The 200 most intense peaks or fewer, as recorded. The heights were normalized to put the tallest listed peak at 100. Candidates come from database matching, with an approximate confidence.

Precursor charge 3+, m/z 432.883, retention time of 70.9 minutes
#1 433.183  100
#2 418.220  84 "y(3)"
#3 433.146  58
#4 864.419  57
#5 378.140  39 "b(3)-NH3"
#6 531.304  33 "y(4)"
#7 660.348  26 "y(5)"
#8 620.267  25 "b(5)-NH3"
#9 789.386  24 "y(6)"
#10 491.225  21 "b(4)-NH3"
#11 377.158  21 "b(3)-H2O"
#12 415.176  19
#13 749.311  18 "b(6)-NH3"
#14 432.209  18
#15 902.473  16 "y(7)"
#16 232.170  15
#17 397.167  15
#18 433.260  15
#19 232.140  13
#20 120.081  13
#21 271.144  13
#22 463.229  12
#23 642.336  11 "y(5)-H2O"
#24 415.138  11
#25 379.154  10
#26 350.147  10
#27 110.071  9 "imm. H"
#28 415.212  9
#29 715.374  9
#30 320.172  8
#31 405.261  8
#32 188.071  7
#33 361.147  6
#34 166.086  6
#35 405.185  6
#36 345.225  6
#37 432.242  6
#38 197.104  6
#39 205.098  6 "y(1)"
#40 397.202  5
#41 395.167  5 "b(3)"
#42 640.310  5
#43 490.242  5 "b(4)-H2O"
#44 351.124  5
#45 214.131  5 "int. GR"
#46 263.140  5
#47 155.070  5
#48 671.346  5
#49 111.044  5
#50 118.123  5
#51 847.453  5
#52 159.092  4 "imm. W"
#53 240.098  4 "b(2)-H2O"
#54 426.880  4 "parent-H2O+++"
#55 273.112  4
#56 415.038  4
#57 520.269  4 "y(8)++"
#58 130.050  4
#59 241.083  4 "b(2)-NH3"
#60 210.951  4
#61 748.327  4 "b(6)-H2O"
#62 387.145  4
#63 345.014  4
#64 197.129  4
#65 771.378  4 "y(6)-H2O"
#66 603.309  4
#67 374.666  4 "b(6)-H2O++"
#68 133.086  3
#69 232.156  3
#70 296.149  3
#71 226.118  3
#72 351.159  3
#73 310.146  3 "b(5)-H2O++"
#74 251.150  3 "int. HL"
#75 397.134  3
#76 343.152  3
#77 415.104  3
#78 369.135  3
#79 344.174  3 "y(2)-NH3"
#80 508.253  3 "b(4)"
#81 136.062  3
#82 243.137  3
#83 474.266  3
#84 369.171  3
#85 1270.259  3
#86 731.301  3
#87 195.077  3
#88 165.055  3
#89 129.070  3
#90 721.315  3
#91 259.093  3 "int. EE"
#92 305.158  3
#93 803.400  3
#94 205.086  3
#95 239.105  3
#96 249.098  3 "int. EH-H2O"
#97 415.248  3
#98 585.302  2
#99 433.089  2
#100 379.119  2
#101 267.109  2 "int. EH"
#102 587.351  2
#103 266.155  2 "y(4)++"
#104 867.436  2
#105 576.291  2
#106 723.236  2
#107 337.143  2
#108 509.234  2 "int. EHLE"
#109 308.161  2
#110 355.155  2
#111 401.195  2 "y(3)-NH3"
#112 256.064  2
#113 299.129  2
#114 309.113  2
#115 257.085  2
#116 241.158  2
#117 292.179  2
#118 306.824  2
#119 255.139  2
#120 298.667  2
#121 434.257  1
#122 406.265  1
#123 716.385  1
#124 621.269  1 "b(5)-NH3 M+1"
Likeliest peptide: QEHLEELGRW
Match confidence: 0.99
Intensity explained: 39%; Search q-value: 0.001; Taxon: Homo sapiens; Measured neutral mass: 1295.627 Da; Stretches of unproven order: Q1-E2, G8-R9

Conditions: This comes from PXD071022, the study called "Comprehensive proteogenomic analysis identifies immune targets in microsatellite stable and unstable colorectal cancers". The sample was taken from Homo sapiens. Sample conditions: material: primary tumor tissue (sigmoid colon); clinical group: colon adenocarcinoma; extract: HLA class I peptides (W6/32 immunoprecipitation). The peptides went into the measurement without being digested by a protease. The mass spectrometer was Orbitrap Ascend.